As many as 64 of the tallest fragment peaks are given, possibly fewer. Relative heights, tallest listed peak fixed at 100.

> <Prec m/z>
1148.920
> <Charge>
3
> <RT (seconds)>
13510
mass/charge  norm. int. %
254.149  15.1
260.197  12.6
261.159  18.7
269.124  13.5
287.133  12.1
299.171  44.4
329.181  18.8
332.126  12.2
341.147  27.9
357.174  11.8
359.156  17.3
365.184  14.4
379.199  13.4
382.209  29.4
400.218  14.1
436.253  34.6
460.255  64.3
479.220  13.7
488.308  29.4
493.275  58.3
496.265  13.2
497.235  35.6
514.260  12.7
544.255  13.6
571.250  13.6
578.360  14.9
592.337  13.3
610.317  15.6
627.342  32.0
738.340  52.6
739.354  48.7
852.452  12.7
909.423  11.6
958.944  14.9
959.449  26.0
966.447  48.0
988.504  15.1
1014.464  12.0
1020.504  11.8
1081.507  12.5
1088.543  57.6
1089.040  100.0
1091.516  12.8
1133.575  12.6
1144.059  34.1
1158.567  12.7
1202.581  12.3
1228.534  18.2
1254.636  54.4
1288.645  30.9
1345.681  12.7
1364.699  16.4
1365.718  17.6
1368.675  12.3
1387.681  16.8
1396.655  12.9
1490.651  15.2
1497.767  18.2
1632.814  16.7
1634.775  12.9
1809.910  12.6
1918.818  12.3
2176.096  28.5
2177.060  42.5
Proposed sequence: LNATNIELATVQPGQN[Deamidated]FHMFTKEELEEVIK (confidence 45%) or LNATNIELATVQPGQ[Deamidated]NFHMFTKEELEEVIK (confidence 40%)
The site of the modification is ambiguous.
Protein match: Proteasome subunit alpha type-5 (PSMA5, P28066); Residues: 210-239; Species: Homo sapiens; Precursor neutral mass: 3443.738 Da
Peaks accounted for, assuming the first: 260.20 = y2 | 269.12 = NAT-H2O internal | 287.13 = NAT internal | 299.17 = b3 | 329.18 = TNI internal | 357.17 = NIE internal | 382.21 = b4-H2O | 400.22 = b4 | 488.31 = y4 | 497.24 = b5-NH3 | 514.26 = b5 | 610.32 = b6-NH3 | 627.34 = b6 | 739.35 = b7-NH3 | 852.45 = b8-NH3 | 988.50 = y8 | 1089.04 = y18^2+ | 1144.06 = y19-H2O^2+ | 1202.58 = y20^2+ | 1288.65 = y22^2+ | 1365.72 = b13 | 1632.81 = y13 | 2177.06 = y18

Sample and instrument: Sample from Homo sapiens. Digestion was done with trypsin. The experiment used HCD for fragmentation.